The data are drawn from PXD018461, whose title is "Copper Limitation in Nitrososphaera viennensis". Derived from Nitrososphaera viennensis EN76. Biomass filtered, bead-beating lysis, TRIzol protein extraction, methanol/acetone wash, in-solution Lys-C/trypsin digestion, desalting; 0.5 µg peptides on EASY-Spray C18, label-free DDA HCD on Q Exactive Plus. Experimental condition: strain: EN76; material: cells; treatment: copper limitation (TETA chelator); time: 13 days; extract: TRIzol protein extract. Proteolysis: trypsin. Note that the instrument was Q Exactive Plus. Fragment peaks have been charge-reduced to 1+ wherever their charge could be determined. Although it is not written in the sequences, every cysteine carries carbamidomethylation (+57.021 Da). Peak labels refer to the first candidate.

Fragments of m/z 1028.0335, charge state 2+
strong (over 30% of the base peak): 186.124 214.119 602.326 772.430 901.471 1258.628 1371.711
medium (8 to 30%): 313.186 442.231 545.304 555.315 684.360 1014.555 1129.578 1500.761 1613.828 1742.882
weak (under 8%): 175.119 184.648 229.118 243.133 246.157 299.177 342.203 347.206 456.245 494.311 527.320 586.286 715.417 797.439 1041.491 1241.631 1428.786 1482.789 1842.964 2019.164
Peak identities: y1 (175.119) | y2 (246.157) | y3 (347.206) | y5 (545.304) | y6 (602.326) | y7 (715.417) | y8 (772.430) | y9 (901.471) | y10 (1014.555) | y11 (1129.578) | y12 (1258.628) | y13 (1371.711) | y14 (1500.761) | y15 (1613.828) | y16 (1742.882) | b2 (214.119) | b3 (313.186) | b4 (442.231) | b5 (555.315) | b6 (684.360) | b7 (797.439) | a2 (186.124) | a5 (527.320) | internal-VE (229.118) | internal-EL (243.133) | internal-VEL (342.203)
Possible identities:
1. NVVELEIEDIEGIGPTTAR, probability 99%
PTMs: none | Backbone bonds with an ion: 16 of 18 | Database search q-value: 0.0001 | Residues whose order the peaks leave open: N1-V2, P15-T16